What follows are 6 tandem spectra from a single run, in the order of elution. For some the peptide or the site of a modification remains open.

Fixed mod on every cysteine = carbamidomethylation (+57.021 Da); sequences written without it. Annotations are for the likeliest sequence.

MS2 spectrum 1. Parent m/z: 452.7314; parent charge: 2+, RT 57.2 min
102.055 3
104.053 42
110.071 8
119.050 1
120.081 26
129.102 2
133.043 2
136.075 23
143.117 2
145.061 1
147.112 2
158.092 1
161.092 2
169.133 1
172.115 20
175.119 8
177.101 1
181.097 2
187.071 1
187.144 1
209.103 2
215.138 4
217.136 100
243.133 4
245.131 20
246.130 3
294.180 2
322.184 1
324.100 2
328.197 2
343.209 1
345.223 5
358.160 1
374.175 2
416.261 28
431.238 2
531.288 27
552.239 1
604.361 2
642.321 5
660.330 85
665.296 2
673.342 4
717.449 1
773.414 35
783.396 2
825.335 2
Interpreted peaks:
| m/z | ion |
|---|---|
| 175.119 | y1 |
| 345.223 | y3 |
| 416.261 | y4 |
| 531.288 | y5 |
| 660.330 | y6 |
| 773.414 | y7 |
| 245.131 | b2 |
| 374.175 | b3 |
| 158.092 | y1-NH3 |
| 328.197 | y3-NH3 |
| 642.321 | y6-H2O |
| 217.136 | a2 |
| 187.071 | internal DA |
| 215.138 | internal LE-CO |
| 243.133 | internal LE |
| 358.160 | internal LED |
| 102.055 | E immonium |
| 104.053 | M immonium |
Suggested sequence: MLEDAGLR
Est. probability: 99%
Calculated mass: 903.4484 Da | Mass error: -0.2 ppm

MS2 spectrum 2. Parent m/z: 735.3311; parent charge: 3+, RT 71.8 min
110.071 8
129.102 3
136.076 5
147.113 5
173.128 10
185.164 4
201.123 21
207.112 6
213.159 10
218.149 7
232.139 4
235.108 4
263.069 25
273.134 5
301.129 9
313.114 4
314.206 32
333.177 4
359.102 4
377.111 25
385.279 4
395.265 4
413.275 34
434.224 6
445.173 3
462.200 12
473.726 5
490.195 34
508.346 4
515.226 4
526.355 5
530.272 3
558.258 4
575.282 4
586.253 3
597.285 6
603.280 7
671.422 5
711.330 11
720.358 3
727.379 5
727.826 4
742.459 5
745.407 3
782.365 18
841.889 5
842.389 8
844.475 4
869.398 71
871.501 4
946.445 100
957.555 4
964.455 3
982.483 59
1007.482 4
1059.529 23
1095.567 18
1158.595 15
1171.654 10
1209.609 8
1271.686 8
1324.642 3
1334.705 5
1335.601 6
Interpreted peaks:
| m/z | ion |
|---|---|
| 232.139 | y2 |
| 841.889 | y16^2 |
| 235.108 | b2 |
| 842.389 | b9-H2O |
| 207.112 | a2 |
| 110.071 | H immonium |
| 136.076 | Y immonium |
Suggested sequence: AYTADPGALGDYGHLHSMDGR
Est. probability: 60%

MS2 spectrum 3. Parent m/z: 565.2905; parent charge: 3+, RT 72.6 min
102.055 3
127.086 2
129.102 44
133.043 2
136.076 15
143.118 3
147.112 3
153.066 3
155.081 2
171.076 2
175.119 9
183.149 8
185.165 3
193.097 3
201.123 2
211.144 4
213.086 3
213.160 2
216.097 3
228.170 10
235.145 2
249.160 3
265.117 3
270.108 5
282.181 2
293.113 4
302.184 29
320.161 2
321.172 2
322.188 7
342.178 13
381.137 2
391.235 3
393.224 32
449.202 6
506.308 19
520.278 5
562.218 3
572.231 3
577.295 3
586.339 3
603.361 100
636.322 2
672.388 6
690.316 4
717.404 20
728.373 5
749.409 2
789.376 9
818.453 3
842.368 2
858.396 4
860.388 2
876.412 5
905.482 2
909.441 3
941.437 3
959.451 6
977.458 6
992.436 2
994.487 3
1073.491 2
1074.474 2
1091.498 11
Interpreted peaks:
| m/z | ion |
|---|---|
| 175.119 | y1 |
| 322.188 | y2 |
| 393.224 | y3 |
| 506.308 | y4 |
| 603.361 | y5 |
| 302.184 | y5^2 |
| 717.404 | y6 |
| 818.453 | y7 |
| 905.482 | y8 |
| 228.170 | b2 |
| 391.235 | b3 |
| 520.278 | b4 |
| 577.295 | b5 |
| 789.376 | b7 |
| 876.412 | b8 |
| 977.458 | b9 |
| 1091.498 | b10 |
| 586.339 | y5-NH3 |
| 211.144 | b2-NH3 |
| 858.396 | b8-H2O |
| 959.451 | b9-H2O |
| 1073.491 | b10-H2O |
| 1074.474 | b10-NH3 |
| 127.086 | internal GP-CO |
| 155.081 | internal GP |
| 213.086 | internal PD |
| 216.097 | internal TN |
| 265.117 | internal YE-CO |
| 270.108 | internal GPD |
| 282.181 | internal PLA |
| 293.113 | internal YE |
| 102.055 | E immonium |
| 136.076 | Y immonium |
Suggested sequence: VKYEGPDSTNPLAFR
Est. probability: 95%
Calculated mass: 1692.8471 Da | Mass error: +1.5 ppm

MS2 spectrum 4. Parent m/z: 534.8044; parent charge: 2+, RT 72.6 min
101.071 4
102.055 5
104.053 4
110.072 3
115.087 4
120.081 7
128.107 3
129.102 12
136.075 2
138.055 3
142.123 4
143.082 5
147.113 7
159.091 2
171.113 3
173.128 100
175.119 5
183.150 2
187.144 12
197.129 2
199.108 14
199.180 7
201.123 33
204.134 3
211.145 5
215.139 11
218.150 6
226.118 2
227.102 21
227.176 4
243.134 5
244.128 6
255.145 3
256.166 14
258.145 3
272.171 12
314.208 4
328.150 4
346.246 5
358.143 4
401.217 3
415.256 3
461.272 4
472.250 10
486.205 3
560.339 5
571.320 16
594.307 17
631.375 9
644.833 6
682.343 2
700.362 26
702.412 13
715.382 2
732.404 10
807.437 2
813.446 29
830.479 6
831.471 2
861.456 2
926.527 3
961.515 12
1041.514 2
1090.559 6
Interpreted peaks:
| m/z | ion |
|---|---|
| 175.119 | y1 |
| 272.171 | y2 |
| 401.217 | y3 |
| 472.250 | y4 |
| 571.320 | y5 |
| 700.362 | y6 |
| 813.446 | y7 |
| 926.527 | y8 |
| 143.082 | b2 |
| 256.166 | b3 |
| 255.145 | y2-NH3 |
| 682.343 | y6-H2O |
| 115.087 | a2 |
| 102.055 | E immonium |
Suggested sequence: AAILEVAEPR
Est. probability: 99%
Calculated mass: 1067.5975 Da | Mass error: -3.0 ppm | Protein match: Uncharacterized protein (pRL90032, Q1M8K4) | Residues: 121-130
Likely co-fragmented peptide: SLITPEMQAAVDKAK (3+), giving y1 147.113, b2 201.123, y2 218.150, b3 314.208, y3 346.246, b4 415.256, y4 461.272, y5 560.339, y6 631.375, y7 702.412, y9 961.515, y10 1090.559

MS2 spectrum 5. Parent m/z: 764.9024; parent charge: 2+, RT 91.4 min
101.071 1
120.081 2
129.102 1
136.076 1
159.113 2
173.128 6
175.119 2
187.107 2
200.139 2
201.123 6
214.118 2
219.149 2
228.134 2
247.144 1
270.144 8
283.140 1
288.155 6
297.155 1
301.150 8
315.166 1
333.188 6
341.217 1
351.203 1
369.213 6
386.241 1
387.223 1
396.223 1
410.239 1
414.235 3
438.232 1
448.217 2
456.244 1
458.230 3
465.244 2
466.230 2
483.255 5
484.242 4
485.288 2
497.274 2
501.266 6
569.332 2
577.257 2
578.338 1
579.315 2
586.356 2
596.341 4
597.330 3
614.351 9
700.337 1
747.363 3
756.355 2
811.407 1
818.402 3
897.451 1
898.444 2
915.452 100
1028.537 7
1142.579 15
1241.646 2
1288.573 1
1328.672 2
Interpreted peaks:
| m/z | ion |
|---|---|
| 175.119 | y1 |
| 333.188 | y3 |
| 448.217 | y4 |
| 577.257 | y5 |
| 747.363 | y7 |
| 818.402 | y8 |
| 915.452 | y9 |
| 458.230 | y9^2 |
| 1028.537 | y10 |
| 1142.579 | y11 |
| 1241.646 | y12 |
| 1328.672 | y13 |
| 201.123 | b2 |
| 288.155 | b3 |
| 387.223 | b4 |
| 501.266 | b5 |
| 614.351 | b6 |
| 270.144 | b3-H2O |
| 369.213 | b4-H2O |
| 483.255 | b5-H2O |
| 484.242 | b5-NH3 |
| 596.341 | b6-H2O |
| 173.128 | a2 |
| 586.356 | a6 |
| 159.113 | internal SV-CO |
| 187.107 | internal SV |
| 200.139 | internal NI-CO |
| 214.118 | internal VN |
| 228.134 | internal NI |
| 283.140 | internal SVN-H2O |
| 301.150 | internal SVN |
| 396.223 | internal NIPA |
| 414.235 | internal LSVN |
Suggested sequence: SLSVNIPAGIEDGTR
Est. probability: 99%
Calculated mass: 1527.7893 Da | Mass error: +0.6 ppm

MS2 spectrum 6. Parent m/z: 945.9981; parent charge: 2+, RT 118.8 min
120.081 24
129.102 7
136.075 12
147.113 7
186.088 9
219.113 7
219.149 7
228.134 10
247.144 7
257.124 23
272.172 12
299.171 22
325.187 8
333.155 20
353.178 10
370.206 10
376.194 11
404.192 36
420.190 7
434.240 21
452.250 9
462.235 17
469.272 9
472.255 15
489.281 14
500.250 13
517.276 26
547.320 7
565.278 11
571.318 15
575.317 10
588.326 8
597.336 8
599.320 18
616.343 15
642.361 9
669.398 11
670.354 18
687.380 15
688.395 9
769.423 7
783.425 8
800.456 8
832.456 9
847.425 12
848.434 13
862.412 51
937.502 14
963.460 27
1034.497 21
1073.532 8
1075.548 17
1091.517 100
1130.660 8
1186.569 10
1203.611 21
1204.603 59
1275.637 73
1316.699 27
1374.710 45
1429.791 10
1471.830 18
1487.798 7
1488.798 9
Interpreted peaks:
| m/z | ion |
|---|---|
| 147.113 | y1 |
| 434.240 | y3 |
| 565.278 | y4 |
| 862.412 | y7 |
| 963.460 | y8 |
| 1034.497 | y9 |
| 1091.517 | y10 |
| 1204.603 | y11 |
| 1275.637 | y12 |
| 1374.710 | y13 |
| 1487.798 | y14 |
| 219.113 | b2 |
| 333.155 | b3 |
| 404.192 | b4 |
| 517.276 | b5 |
| 616.343 | b6 |
| 687.380 | b7 |
| 129.102 | y1-H2O |
| 500.250 | b5-NH3 |
| 599.320 | b6-NH3 |
| 670.354 | b7-NH3 |
| 489.281 | a5 |
| 186.088 | internal AN |
| 257.124 | internal ANA |
| 370.206 | internal ANAL |
| 120.081 | F immonium |
| 1488.798 | y14 13C |
Suggested sequence: FANALVALGATPAEMTWK
Est. probability: 99%
Calculated mass: 1889.9710 Da | Mass error: +5.7 ppm
Likely co-fragmented peptide: GGIAYILQQDYGLNLPR (2+), giving b3 228.134, y2 272.172, b4 299.171, b5 462.235, b6 575.317, y9 1075.548, y10 1203.611, y11 1316.699

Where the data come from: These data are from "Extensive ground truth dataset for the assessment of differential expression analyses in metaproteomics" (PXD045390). Proteins were proteolysed with trypsin. These are HCD spectra acquired on Orbitrap Exploris 480.